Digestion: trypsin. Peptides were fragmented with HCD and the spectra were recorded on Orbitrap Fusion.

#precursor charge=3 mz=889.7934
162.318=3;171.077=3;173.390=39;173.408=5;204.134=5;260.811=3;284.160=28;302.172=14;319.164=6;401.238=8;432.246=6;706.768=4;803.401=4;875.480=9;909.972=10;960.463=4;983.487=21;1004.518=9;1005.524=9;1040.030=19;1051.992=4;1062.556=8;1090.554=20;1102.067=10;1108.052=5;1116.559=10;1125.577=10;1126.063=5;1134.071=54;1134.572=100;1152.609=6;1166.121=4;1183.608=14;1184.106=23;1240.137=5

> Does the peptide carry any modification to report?
Yes, modified as follows: oxidation on M8.

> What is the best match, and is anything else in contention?
STLVSTIM[Oxidation]GRPNYQVESGSIVIDGK
Confidence: very high, 99%

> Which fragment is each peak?
y2	204.134
y3	319.164
y4	432.246
y9	875.480
y10	1004.518
y15++	803.401
y17++	909.972
y18++	983.487
y19++	1040.030
y20++	1090.554
y21++	1134.071
y22++	1183.608
y23++	1240.137
b3	302.172
b4	401.238
b10	1062.556
y21-CH4SO++	1102.067
y21-NH3++	1125.577
b2-H2O	171.077
b3-H2O	284.160
b18-NH3++	960.463
b22-H2O++	1166.121
y10 isotope	1005.524
y21++ isotope	1134.572
y22++ isotope	1184.106

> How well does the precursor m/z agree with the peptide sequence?
The computed m/z is 889.7935; the error is therefore -0.1 ppm.